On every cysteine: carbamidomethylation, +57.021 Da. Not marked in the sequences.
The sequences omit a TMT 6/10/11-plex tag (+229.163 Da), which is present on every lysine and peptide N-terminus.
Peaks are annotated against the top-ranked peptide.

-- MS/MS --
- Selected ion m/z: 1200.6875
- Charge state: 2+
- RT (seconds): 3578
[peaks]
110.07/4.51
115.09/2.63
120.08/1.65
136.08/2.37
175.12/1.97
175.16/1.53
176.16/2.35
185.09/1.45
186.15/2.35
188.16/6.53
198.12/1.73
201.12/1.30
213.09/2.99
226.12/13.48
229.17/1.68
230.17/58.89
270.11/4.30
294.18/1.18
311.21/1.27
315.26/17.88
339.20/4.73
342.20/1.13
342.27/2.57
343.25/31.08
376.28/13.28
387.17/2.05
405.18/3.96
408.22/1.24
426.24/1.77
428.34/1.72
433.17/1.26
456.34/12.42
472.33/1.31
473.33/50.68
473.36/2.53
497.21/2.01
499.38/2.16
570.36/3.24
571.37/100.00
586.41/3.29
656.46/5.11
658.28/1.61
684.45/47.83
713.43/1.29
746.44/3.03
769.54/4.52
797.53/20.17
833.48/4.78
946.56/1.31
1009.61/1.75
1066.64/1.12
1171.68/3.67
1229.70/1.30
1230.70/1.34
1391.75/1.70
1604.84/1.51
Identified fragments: y1 +K at 376.28, y2 +P at 473.33, y3 +L at 586.41, y4 +C at 746.44, y5 +S at 833.48, y6 +I at 946.56, y8 +PQ at 1171.68, y10 +GY at 1391.75, b1 +I at 343.25, b2 +I at 456.34, b3 +D at 571.37, b4 +L at 684.45, b5 +I at 797.53, b7 +PD at 1009.61, b8 +G at 1066.64, b9 +Y at 1229.70, a1 at 315.26, a2 at 428.34, a4 at 656.46, a5 at 769.54, int PD-28 at 185.09, int PQ-28 at 198.12, int IS at 201.12, int PD at 213.09, int PQ at 226.12, int PDG at 270.11, int PQI at 339.20, int IDL at 342.20, int PQIS at 426.24, int PDGY at 433.17, int PDGYPQ at 658.28, immonium Y at 136.08, whole tag at 230.17, b9 13C at 1230.70
Peptide: IIDLIPDGYPQISCLPK, secure
Chemical formula: C105[13C]8H184N22[15N]2O30S
Theoretical neutral mass: 2399.3540 Da
Precursor mass error: +2.7 ppm
Explained intensity: 89%
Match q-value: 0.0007
Source protein: Sodium/potassium-transporting ATPase subunit beta-3 (Atp1b3, P97370)
Neutral mass: 2399.360 Da

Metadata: The specimen is from Mus musculus. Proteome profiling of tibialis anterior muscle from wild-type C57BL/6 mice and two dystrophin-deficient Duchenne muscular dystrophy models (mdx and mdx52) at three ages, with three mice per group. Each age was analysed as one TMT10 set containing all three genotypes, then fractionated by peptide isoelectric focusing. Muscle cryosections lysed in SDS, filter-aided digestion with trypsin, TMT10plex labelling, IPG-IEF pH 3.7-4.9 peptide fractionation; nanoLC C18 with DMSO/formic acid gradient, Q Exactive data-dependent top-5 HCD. The sample: strain: C57BL/6 background; material: tibialis anterior muscle; health: mixed: healthy and Duchenne muscular dystrophy models; multiplexed genotypes: wild type, mdx, mdx52 (3 mice each); fraction: IEF fraction 29. Proteins were proteolysed with trypsin. How were the spectra acquired? On Q Exactive, using HCD.